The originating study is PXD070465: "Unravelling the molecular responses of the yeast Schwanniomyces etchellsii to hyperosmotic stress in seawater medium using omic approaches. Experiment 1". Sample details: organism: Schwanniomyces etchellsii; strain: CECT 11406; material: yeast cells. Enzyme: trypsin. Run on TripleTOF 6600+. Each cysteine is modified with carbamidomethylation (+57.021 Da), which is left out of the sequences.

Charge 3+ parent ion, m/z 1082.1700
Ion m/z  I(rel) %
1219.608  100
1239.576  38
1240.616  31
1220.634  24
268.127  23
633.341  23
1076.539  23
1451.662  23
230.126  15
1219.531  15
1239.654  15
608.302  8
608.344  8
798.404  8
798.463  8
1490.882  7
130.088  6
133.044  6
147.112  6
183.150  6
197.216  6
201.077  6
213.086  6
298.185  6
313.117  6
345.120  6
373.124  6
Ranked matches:
- RSELFQSDIYPDCPSTEPGLSAADWFAGK [low, 60%]
Measured neutral mass: 3243.488 Da
Identified fragments: 130.09 (y1-NH3); 133.04 (imm. C(cam)); 147.11 (y1); 213.09 (int PD); 345.12 (int CPS); 633.34 (b5); 1076.54 (b9); 1219.61 (y12); 1239.58 (b10); 1451.66 (b12)